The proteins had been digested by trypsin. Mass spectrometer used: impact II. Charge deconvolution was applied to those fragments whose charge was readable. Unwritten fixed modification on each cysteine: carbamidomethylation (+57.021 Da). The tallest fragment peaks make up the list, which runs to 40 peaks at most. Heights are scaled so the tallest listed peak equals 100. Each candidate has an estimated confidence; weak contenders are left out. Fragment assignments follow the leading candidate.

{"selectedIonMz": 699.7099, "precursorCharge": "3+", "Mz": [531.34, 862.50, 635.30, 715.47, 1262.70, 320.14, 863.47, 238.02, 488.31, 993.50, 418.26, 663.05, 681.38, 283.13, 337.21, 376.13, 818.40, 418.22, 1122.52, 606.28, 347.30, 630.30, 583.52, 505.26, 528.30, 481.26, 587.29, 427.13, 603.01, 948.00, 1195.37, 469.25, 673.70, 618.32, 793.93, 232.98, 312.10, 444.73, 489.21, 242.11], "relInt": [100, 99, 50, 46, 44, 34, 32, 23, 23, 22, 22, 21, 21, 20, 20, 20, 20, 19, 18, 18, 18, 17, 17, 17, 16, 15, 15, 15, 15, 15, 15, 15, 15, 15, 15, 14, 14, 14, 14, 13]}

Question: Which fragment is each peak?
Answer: 418.26 y4, 531.34 y5 +L, 715.47 y7 +AI, 862.50 y8 +M(+15.99), 488.31 y9^2+ +L, 1262.70 y12 +ASE, 681.38 y13^2+ +V, 948.00 y18^2+, 635.30 b6, 993.50 b10, 1122.52 b11 +E, 242.11 b3-18

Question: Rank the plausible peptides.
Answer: TTGFDITVASELM(+15.99)AILALSK
P(correct): 0.99
Competing matches: none